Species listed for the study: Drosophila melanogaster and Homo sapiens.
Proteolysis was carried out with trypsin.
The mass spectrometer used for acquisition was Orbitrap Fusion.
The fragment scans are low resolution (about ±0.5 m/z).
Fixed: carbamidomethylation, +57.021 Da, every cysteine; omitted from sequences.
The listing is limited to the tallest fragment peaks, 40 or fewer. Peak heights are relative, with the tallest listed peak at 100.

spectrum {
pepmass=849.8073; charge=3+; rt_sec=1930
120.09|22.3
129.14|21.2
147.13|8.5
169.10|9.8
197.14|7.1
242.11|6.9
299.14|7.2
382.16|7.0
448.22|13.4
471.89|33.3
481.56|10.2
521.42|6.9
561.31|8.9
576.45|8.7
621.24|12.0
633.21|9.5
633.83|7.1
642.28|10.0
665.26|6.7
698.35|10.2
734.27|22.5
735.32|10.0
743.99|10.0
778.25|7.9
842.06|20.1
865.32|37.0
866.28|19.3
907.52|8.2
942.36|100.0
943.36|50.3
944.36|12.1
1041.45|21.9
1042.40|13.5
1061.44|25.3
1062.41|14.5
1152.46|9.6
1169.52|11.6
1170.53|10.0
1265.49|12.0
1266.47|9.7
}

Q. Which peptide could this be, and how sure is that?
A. KYETVIMPVFGIQVPFHISTIK (confident, 99%)

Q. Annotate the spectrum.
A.
942.36: y8
943.36: y8+i
865.32: b7
471.89: y8²⁺
1061.44: b9
734.27: b6
120.09: immonium F
1041.45: y9
842.06: y15²⁺
866.28: b7+i
1062.41: b9+i
1042.40: y9+i
448.22: y4
1265.49: b11
621.24: b5
1169.52: y10
698.35: y6
481.56: b8²⁺
735.32: b6+i
743.99: y13²⁺
642.28: y11²⁺
1170.53: y10+i
1266.47: b11+i
1152.46: y10-NH3
561.31: y5
147.13: y1
907.52: y16²⁺
242.11: y2-H2O
521.42: y9²⁺

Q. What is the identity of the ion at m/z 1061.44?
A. The peak at m/z 1061.44 is assigned to b9, which represents the first 9 residues (KYETVIMPV), charge 1+.